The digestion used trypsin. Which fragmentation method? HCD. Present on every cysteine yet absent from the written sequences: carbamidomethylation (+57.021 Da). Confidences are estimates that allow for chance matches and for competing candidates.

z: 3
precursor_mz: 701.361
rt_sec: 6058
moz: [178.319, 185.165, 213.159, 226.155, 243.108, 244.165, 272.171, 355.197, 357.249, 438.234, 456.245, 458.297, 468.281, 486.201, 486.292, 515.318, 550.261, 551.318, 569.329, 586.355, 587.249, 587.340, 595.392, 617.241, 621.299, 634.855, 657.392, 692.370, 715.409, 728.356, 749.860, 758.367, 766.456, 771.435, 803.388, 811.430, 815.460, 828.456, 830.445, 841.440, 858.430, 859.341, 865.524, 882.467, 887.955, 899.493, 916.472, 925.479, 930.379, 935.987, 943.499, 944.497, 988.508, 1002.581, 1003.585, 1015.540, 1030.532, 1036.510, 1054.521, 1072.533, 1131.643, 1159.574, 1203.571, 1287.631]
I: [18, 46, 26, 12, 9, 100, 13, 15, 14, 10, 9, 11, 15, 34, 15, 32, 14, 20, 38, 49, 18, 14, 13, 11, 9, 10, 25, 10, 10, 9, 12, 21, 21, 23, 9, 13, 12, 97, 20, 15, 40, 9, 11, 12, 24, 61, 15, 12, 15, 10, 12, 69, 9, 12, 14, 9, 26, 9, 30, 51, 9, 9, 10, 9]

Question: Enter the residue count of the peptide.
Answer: It contains 22 residues.

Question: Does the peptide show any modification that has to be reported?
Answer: No reportable modification.

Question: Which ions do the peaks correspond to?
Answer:
244.165 y2 +PK
357.249 y3 +I
458.297 y4 +T
515.318 y5 +G
586.355 y6 +A
657.392 y7 +A
771.435 y8 +N
828.456 y9 +G
899.493 y10 +A
1030.532 y11 +M
1159.574 y12 +E
1287.631 y14 +GA
758.367 y16^2 +PM
486.292 b5
587.340 b6 +T
943.499 b10
1072.533 b11 +E
1203.571 b12 +M
226.155 y2-H2O
811.430 y9-NH3
882.467 y10-NH3
749.860 y16-NH3^2
355.197 b4-H2O
468.281 b5-H2O
569.329 b6-H2O
925.479 b10-H2O
1054.521 b11-H2O
243.108 internal AGN
486.201 internal PMGAE
617.241 internal PMGAEM

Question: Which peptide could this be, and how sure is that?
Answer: {"LGTTLTPMGAEMAGNAAGTIPK": "confident, 99%"}
Likely interfering peptide: VILDYLDHQHVGNPLIPR, 3+, precursor 700.39. Ions: b2 213.159, y2 272.171, y5 595.392, y7 766.456, y8 865.524, y9 1002.581